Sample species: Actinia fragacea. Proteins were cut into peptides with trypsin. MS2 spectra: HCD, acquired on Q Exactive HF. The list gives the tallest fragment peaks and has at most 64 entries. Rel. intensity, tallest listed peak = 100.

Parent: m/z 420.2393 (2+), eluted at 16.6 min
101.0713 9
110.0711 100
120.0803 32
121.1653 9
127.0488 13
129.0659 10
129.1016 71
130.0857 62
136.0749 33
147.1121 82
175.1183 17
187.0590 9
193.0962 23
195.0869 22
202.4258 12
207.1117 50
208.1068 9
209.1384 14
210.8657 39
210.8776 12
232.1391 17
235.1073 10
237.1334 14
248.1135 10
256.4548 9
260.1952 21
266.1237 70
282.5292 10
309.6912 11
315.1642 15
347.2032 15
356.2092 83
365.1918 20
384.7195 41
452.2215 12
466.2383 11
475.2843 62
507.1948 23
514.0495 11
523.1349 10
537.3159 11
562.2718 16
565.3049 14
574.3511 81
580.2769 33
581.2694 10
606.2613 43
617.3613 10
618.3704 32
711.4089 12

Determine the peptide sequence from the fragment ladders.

For precursor m/z 420.2393 and charge 2+: neutral mass 838.464 Da.

y ladder as read from the C-terminus, with water plus a proton (19.018) as the base:
y1 147.1121: +128.0943 = K
y2 260.1952: +113.0831 = L/I
y4 475.2843: +215.0891 = a gap that fits N + T, or Q + S (order open)
y5 574.3511: +99.0668 = V
y6 711.4089: +137.0578 = H
Mass difference, last y ion to MH+: 128.06 = a gap that fits Q, or A + G (order open)

The b series goes from the N-terminus, and its starting value is a proton (1.007):
b 129.0659: +128.0586 = a gap that fits Q, or A + G (order open)
b 266.1237: +137.0578 = H
b 365.1918: +99.0681 = V
b 466.2383: +101.0465 = T
b 580.2769: +114.0386 = N
Subtract the last b ion from the whole peptide (MH+, less water): 241.18 = a gap that fits K + L/I (order open)

Sequence with mass gaps: [128.0586]HVTNLK. L is written for L/I.

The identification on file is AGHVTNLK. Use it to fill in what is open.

- AG: calculated 128.059, observed 128.0586
The whole peptide comes to 838.466 Da, against 838.464 measured.

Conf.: confident, 99%
Peak labels: 101.0713 is a2, 110.0711 is Imm-H, 129.0659 is b2, 129.1016 is y1-H2O, 130.0857 is y1-NH3, 147.1121 is y1, 195.0869 is GH internal, 209.1384 is HV-CO internal, 237.1334 is HV internal, 248.1135 is b3-H2O, 260.1952 is y2, 266.1237 is b3, 315.1642 is VTN internal, 347.2032 is y6-H2O²⁺, 356.2092 is y6²⁺, 365.1918 is b4, 384.7195 is y7²⁺, 452.2215 is HVTN internal, 466.2383 is b5, 475.2843 is y4, 562.2718 is b6-H2O, 574.3511 is y5, 580.2769 is b6, 711.4089 is y6